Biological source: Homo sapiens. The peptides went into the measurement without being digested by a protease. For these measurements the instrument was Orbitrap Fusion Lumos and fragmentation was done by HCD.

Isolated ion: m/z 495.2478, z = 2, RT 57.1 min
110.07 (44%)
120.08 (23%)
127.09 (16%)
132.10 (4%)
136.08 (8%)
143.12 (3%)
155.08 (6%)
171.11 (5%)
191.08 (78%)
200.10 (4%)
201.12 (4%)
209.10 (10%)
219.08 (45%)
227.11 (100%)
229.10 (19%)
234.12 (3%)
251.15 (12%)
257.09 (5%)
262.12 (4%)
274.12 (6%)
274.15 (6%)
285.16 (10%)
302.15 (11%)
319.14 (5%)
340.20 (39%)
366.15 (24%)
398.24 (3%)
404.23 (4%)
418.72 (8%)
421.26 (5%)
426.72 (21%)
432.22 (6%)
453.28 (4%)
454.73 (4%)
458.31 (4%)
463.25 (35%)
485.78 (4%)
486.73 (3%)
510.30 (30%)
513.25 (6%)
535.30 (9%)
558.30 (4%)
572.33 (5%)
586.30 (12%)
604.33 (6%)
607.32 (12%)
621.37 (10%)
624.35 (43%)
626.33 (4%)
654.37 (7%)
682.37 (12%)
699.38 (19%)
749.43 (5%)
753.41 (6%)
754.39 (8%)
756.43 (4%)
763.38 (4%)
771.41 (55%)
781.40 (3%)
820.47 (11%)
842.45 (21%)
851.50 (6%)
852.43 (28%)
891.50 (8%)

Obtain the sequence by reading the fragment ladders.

Since the precursor at m/z 495.2478 has charge 2+, its neutral mass is 988.481 Da.

Here is the y series, read from the C-terminus and starting from water plus a proton (19.018):
y2 227.11: +208.09 = a mass that would fit A + H
y3 340.20: +113.09 = L/I
y4 453.28: +113.08 = L/I
y5 510.30: +57.02 = G
y6 624.35: +114.05 = N
y7 771.41: +147.06 = F
y8 842.45: +71.04 = A
Last y ion to MH+: 147.04 = M(+15.99)

From a start of one proton (1.007), the b ions read from the N-terminal end:
b2 219.08: +218.07 = a mass that would fit A + M(+15.99), or M + S
b3 366.15: +147.07 = F
b(n) 763.38: +397.23 = unidentified residues
From the final b ion to the whole peptide (MH+ minus water): 208.10 = a mass that would fit A + H

These singly charged ions give only part of the sequence: M[Oxidation]AFNGLL[gap 208.09]. L is written for L/I.

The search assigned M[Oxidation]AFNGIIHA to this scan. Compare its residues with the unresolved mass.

HA accounts for the 208.09 gap (calc. 208.096).
Whole peptide: calculated 988.480 Da, measured 988.481.

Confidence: high
Explained peaks: 110.07 [immonium H], 120.08 [immonium F], 143.12 [int(GI-CO)], 155.08 [b2-CH4SO], 171.11 [int(GI)], 191.08 [a2], 209.10 [y2-H2O], 219.08 [b2], 227.11 [y2], 234.12 [int(FN-CO)], 251.15 [int(IH)], 262.12 [int(FN)], 285.16 [int(NGI)], 302.15 [b3-CH4SO], 319.14 [int(FNG)], 340.20 [y3], 366.15 [b3], 398.24 [int(NGII)], 421.26 [int(GIIH)], 432.22 [int(FNGI)], 453.28 [y4], 463.25 [prec-CH4SO²⁺], 486.73 [prec-NH3²⁺], 510.30 [y5], 586.30 [b6-CH4SO], 607.32 [y6-NH3], 624.35 [y6], 699.38 [b7-CH4SO], 754.39 [y7-NH3], 763.38 [b7], 771.41 [y7], 842.45 [y8]